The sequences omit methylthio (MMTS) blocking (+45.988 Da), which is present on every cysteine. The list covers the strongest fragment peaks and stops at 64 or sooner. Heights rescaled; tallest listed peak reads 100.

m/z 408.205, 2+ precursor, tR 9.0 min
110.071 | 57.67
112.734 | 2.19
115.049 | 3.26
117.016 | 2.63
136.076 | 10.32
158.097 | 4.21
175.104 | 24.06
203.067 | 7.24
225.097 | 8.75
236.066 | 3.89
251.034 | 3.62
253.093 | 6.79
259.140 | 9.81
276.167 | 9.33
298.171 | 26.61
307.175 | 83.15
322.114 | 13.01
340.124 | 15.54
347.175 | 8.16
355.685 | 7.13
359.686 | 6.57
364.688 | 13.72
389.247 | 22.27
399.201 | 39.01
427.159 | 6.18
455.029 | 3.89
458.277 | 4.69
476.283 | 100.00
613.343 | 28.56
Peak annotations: y2+ 276.17; y4+ 476.28; y5+ 613.34; y5++ 307.18; y6++ 364.69; b2+ 203.07; b3+ 340.12; y2-NH3+ 259.14; y4-H2O+ 458.28; y5-H2O++ 298.17; y6-H2O++ 355.69; b3-H2O+ 322.11; parent-H2O++ 399.20; internal DH-CO 225.10; internal DH 253.09; imm(H) 110.07
Leading candidate: SDHISTR
Estimated probability: 90%
PTMs: none
Elemental formula: C32H54N12O13
Theoretical neutral mass: 814.3933 Da
Bonds covered: 4 of 6
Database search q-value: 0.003
Neutral mass: 814.395 Da
Order not fixed by the main ion series: I4-S5, T6-R7

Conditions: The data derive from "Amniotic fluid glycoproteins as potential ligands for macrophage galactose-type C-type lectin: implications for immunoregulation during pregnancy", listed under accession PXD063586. The sample under study is from Homo sapiens. Experimental condition: material: amniotic fluid. The protease used was trypsin. Spectra were acquired on Orbitrap Exploris 480.